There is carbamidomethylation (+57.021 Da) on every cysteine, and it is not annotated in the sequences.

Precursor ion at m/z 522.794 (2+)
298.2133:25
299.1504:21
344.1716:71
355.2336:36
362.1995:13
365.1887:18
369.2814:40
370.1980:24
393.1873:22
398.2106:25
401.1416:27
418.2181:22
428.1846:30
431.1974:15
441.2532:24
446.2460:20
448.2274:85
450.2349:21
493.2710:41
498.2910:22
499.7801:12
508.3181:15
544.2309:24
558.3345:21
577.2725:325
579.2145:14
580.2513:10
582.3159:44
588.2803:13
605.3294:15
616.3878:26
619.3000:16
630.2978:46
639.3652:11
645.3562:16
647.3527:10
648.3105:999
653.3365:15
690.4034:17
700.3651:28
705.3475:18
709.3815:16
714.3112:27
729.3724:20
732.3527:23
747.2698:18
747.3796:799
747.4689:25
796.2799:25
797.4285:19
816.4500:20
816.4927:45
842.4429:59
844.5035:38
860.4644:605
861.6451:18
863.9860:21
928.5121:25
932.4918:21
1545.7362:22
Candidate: ALLVAESWR 0.99
Molecular formula: C48H77N13O13; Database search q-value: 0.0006; Peptide ends: one end was not made by the enzyme
Interpreted peaks: b3 = 298.2133; y2-NH3 = 344.1716; y6-H2O(2+) = 365.1887; y3 = 448.2274; y4 = 577.2725; y5-H2O = 630.2978; y5 = 648.3105; y6-H2O = 729.3724; y6 = 747.3796; y7 = 860.4644

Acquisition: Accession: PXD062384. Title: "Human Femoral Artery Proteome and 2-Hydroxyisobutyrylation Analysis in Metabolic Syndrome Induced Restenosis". Taxonomy: Homo sapiens. Digestion was done with trypsin. Instrument = timsTOF Pro. Note that fragments of known charge are reported as if singly charged.